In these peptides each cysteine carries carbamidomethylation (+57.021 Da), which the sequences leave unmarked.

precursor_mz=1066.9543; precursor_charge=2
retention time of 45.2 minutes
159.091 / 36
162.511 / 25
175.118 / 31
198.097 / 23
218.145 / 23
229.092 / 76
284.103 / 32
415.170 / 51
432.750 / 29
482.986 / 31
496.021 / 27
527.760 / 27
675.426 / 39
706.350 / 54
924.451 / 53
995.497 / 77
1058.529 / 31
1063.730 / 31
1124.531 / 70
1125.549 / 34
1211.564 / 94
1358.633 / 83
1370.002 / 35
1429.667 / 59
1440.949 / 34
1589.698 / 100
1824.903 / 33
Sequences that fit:
- NNWECAFSEAAFMTGLER [near certain]
PTMs: only the fixed ones
Theoretical neutral mass: 2131.9092 Da
Error: -7.1 ppm
Cleavages seen: 11 of 17
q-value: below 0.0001
Protein: non-reducing end alpha-L-arabinofuranosidase (Fjoh_3113, A5FF88)
Taxon: Flavobacterium johnsoniae
Peak assignments:
mz,ion
159.091,imm. W
175.118,y1
229.092,b2
415.170,b3
706.350,y6
924.451,y8
995.497,y9
1124.531,y10
1211.564,y11
1358.633,y12
1429.667,y13
1589.698,y14

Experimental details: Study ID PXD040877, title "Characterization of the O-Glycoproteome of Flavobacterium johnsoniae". Source species: Flavobacterium johnsoniae UW101. Experimental condition: strain: UW101; material: soluble fraction; extract: SDS-PAGE gel bands, trypsin digest. Digest: trypsin. Spectrometer: Orbitrap Fusion Lumos.